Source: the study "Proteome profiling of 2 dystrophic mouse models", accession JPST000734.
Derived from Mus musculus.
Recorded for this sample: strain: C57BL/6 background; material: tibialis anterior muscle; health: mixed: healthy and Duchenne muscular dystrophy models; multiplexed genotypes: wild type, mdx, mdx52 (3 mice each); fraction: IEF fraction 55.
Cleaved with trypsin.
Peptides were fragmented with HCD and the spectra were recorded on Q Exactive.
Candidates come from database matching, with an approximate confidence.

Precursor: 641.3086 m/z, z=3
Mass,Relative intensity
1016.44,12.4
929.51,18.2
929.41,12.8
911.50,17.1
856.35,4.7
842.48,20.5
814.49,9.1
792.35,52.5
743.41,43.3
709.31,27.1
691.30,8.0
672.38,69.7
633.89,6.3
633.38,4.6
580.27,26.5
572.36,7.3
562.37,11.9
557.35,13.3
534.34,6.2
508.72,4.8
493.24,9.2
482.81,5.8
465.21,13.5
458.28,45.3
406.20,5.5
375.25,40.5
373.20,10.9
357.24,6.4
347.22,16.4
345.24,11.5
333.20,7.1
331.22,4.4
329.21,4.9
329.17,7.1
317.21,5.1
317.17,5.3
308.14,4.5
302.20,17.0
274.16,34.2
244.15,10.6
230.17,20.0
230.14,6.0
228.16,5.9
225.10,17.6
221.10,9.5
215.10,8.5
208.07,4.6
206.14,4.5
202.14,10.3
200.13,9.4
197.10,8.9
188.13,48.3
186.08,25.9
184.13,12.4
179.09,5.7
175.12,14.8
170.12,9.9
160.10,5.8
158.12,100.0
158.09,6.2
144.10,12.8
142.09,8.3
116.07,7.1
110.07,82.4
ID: [TMT6plex]-K[Succinyl]VDAVSHM[Oxidation]ESSGSSR, very likely
Modified residues: a TMT 6/10/11-plex tag on the N-terminus, succinylation on K1 and oxidation on M8
Elemental formula: C74[13C]4H129N22[15N]O31S
Share of listed intensity explained: 48%
Cleavages seen: 12 of 14
Protein's organism: Mus musculus
Observed mass: 1920.904 Da
Order taken from the database: G12-S14
What each peak is: 110.07 is immonium H, 158.09 is y1-NH3, 175.12 is y1, 230.17 is tag ion, 406.20 is y4, 458.28 is b1, 493.24 is y5, 557.35 is b2, 580.27 is y6, 672.38 is b3, 691.30 is y7-H2O, 709.31 is y7, 743.41 is b4, 792.35 is y8-CH4SO, 814.49 is a5, 842.48 is b5, 856.35 is y8, 911.50 is b6-H2O, 929.41 is y9-CH4SO, 929.51 is b6, 1016.44 is y10-CH4SO